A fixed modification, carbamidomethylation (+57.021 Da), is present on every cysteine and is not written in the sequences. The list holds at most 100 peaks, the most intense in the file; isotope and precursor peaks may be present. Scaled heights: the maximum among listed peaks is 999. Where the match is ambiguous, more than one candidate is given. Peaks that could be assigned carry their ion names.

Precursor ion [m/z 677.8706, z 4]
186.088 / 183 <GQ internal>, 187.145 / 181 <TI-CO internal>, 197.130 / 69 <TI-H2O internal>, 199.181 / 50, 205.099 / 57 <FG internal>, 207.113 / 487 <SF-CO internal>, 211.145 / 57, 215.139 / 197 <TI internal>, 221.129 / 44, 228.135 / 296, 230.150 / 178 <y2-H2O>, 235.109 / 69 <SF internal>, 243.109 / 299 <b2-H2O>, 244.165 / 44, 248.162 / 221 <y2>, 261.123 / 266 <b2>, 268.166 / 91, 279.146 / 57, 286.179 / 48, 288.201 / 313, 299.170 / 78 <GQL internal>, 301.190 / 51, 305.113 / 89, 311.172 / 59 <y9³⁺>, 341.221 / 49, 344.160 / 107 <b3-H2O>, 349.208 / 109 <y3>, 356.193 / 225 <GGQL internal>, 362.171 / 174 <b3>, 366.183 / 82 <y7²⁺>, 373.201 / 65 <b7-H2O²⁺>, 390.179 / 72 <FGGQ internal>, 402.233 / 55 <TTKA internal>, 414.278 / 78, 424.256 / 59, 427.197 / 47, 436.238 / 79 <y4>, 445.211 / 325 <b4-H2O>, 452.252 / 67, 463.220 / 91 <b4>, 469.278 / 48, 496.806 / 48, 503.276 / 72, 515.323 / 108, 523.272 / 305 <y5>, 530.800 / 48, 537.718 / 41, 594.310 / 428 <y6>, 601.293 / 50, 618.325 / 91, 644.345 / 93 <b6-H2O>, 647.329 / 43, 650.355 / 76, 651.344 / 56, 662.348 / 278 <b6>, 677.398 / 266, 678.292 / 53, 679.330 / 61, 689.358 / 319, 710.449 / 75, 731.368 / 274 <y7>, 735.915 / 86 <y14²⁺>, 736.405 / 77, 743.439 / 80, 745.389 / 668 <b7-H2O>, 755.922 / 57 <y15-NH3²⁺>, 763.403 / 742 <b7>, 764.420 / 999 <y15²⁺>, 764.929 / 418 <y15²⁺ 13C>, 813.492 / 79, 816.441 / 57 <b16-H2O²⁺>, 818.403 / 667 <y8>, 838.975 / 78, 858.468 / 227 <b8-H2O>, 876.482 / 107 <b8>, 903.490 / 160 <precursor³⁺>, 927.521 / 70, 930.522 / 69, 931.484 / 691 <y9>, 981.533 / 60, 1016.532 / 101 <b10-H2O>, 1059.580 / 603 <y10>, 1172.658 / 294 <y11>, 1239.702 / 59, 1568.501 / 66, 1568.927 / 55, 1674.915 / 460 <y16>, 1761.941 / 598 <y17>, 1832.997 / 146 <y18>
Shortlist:
1. [Acetyl]-AFTTKATIASFGGQLLKLSHASSTTK [99%]
Modified residues: acetylation on the N-terminus; Chemical formula: C121H198N32O38; Theoretical neutral mass: 2707.4545 Da; Explained intensity: 77%; Bonds covered: 20 of 25; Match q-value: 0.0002

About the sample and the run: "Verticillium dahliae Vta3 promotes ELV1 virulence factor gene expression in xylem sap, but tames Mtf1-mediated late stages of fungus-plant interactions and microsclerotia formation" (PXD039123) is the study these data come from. The biological material was derived from Verticillium dahliae JR2. Experimental condition: strain: JR2; material: mycelium; medium: potato dextrose medium; time: 5 days growth; extract: GFP-Trap pull-down eluate. Digest: trypsin. The instrument was Q Exactive HF. Charge deconvolution was applied to those fragments whose charge was readable.